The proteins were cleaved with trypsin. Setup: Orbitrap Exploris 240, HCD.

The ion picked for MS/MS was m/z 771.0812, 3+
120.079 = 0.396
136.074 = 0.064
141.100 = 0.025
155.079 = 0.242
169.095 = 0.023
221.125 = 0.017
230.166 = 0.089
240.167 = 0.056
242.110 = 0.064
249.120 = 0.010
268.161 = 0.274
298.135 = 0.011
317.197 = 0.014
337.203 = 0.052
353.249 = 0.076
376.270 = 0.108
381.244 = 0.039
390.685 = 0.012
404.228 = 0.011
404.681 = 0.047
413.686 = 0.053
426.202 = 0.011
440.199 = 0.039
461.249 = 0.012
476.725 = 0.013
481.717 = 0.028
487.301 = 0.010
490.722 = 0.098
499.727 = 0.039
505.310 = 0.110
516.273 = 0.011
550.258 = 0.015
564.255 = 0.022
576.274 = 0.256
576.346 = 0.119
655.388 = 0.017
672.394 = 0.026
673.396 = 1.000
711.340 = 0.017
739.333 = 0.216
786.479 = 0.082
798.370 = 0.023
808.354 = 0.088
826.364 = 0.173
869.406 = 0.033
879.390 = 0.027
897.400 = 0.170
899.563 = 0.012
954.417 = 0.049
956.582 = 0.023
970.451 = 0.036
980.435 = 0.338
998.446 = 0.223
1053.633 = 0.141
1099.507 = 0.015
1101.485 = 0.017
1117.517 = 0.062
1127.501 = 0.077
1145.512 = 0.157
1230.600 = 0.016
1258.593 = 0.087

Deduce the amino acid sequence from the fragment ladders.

Taking the precursor at m/z 771.0812 with its charge of 3+, we get a neutral mass of 2310.222 Da.

y series read C-terminus first; origin at water plus a proton (19.018):
y1 376.270: +357.252 = K(+229.16)
y2 505.310: +129.040 = E
y3 576.346: +71.036 = A
y4 673.396: +97.050 = P
y5 786.479: +113.083 = L/I
y6 899.563: +113.084 = L/I
y7 956.582: +57.019 = G
y8 1053.633: +97.051 = P
From the end of the y ladder to the whole peptide (MH+): 1257.60 = an unresolved gap

Starting from a proton (1.007), the b series reads from the N-terminus:
b1 317.197: +316.190 = S with the terminal +229.16
b2 404.228: +87.031 = S
b3 461.249: +57.021 = G
b4 576.274: +115.025 = D
b5 739.333: +163.059 = Y
b6 826.364: +87.031 = S
b7 897.400: +71.036 = A
b8 998.446: +101.046 = T
b9 1145.512: +147.066 = F
b10 1258.593: +113.081 = L/I

Answer: the peptide is (+229.16)-SSGDYSATFLPGLIPAEK(+229.16), with calculated mass 2310.251 Da. These steps cannot tell L from I.

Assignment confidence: 99%
Identified fragments:
immonium F: 120.079
immonium Y: 136.074
int(PA-CO): 141.100
int(PG): 155.079
int(PA): 169.095
int(TF-CO): 221.125
whole tag: 230.166
int(TF): 249.120
int(LPG): 268.161
int(PAE): 298.135
b1: 317.197
y4^2: 337.203
y1: 376.270
int(LPGL): 381.244
b2: 404.228
b3: 461.249
y2-H2O: 487.301
y2: 505.310
b4: 576.274
y3: 576.346
y4-H2O: 655.388
y4: 673.396
a5: 711.340
b5: 739.333
y5: 786.479
a6: 798.370
b6-H2O: 808.354
b6: 826.364
a7: 869.406
b7-H2O: 879.390
b7: 897.400
y6: 899.563
y7: 956.582
a8: 970.451
b8-H2O: 980.435
b8: 998.446
y8: 1053.633
a9: 1117.517
b9-H2O: 1127.501
b9: 1145.512
a10: 1230.600
b10: 1258.593